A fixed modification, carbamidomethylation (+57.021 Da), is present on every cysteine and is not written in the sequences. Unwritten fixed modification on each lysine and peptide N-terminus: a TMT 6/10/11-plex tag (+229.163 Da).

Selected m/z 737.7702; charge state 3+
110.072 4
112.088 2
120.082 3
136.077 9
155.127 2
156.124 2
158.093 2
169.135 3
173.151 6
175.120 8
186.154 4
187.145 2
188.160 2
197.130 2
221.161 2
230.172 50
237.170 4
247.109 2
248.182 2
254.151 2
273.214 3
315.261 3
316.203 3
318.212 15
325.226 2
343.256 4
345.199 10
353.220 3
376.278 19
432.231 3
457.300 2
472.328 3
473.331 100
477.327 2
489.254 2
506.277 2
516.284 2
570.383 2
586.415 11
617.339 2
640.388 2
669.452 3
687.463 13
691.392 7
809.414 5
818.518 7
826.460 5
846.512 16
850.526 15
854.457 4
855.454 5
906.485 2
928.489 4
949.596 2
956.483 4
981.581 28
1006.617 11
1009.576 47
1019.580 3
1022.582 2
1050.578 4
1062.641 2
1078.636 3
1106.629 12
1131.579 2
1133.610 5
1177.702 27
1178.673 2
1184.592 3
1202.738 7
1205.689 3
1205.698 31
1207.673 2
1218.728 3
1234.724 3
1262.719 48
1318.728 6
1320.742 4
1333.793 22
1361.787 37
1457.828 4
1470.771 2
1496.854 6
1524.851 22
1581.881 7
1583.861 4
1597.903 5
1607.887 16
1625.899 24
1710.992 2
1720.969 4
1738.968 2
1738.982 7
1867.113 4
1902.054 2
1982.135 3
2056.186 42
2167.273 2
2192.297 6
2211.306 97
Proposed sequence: DSGKYPVGVYTLPK
Est. probability: 99%
Mods: only the fixed ones | Formula: C95[13C]12H170N19[15N]3O27 | Mass error: -1.4 ppm | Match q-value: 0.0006 | Source protein: Adenosylhomocysteinase (ahcY, Q0KF25) | Protein positions: 415-428 | Residues the ladder does not order: none
Fragment matches:
473.331,y2
2211.306,precursor
230.172,tag ion
1262.719,b8
1009.576,b5
1361.787,b9
981.581,a5
1177.702,a7
1625.899,b11
1333.793,a9
1524.851,b10
376.278,y1
1607.887,b11-H2O
846.512,b4
850.526,y5
687.463,y4
1106.629,b6
586.415,y3
1006.617,y7
345.199,b1
136.077,imm. Y
1738.982,b12
1202.738,y9
818.518,a4
1496.854,a10
1597.903,a11
1720.969,b12-H2O
1867.113,y13
237.170,y2 2+
1078.636,a6
432.231,b2
353.220,int(PVGV)
169.135,int(PV-CO)
1205.689,b7
1234.724,a8
669.452,y4-H2O
254.151,int(PVG)
197.130,int(PV)
1710.992,a12
949.596,y6
489.254,b3
516.284,int(PVGVY)

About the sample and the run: organism=Cupriavidus necator H16. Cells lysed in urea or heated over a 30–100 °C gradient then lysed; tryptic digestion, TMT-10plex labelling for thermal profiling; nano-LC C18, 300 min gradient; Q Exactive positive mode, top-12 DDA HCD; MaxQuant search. Recorded for this sample: strain: H16; material: cells. The peptides come from proteins digested with trypsin. Acquisition was done on Q Exactive. Note that fragments of known charge are reported as if singly charged.